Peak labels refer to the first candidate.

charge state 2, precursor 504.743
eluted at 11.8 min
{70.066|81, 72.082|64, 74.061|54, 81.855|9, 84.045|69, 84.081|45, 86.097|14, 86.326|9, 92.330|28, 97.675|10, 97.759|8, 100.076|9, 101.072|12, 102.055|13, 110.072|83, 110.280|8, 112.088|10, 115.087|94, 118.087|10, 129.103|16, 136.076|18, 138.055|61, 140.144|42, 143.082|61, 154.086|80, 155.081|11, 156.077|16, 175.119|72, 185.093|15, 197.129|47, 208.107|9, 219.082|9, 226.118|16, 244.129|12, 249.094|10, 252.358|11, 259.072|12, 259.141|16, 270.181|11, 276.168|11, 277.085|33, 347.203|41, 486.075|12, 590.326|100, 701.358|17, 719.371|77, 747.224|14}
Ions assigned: 175.119 -> y1 +R; 276.168 -> y2 +T; 347.203 -> y3 +A; 590.326 -> y6 +SGV; 719.371 -> y7 +E; 143.082 -> b2 +AA; 259.141 -> y2-NH3; 701.358 -> y7-H2O; 226.118 -> b3-CH4SO; 115.087 -> a2; 244.129 -> internal-SGV; 72.082 -> immonium V; 74.061 -> immonium T; 84.045 -> immonium E-H2O; 102.055 -> immonium E; 112.088 -> immonium R-NH3
Best match: AAM(+15.99)ESGVATR, confident, 99%
Modified residues: oxidation on M3; Matched intensity: 49%; Backbone bonds with an ion: 6 of 9; Observed mass: 1007.471 Da; Order not shown by the fragments: S5-V7

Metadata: Digestion enzyme: trypsin. Spectra were acquired by HCD fragmentation.